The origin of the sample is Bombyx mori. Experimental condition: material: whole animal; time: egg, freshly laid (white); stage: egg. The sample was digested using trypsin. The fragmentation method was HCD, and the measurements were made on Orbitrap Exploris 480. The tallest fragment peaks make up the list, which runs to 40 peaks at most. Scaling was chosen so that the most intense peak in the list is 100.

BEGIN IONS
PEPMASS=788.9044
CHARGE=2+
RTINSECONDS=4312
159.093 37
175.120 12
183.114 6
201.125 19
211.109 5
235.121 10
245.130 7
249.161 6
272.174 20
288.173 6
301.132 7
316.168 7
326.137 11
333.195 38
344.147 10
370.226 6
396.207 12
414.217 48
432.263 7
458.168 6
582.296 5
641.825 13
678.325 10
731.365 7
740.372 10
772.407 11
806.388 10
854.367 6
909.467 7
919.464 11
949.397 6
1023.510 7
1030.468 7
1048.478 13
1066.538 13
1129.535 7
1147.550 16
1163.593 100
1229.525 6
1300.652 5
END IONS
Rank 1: IYHPFIQGPYGER, near certain, 99%
Explained intensity: 49% | Cleavages seen: 7 of 12 | Taxon: Bombyx mori | Observed mass: 1575.794 Da | Order not shown by the fragments: I1-Y2, G8-E12
Labelled peaks: 175.120: y1, 235.121: int. HP, 245.130: int. PF, 249.161: a2, 301.132: int. YH, 396.207: b3-H2O, 414.217: b3, 582.296: y10²⁺, 641.825: y11-H2O²⁺, 678.325: y6, 806.388: y7, 919.464: y8, 1066.538: y9, 1163.593: y10, 1300.652: y11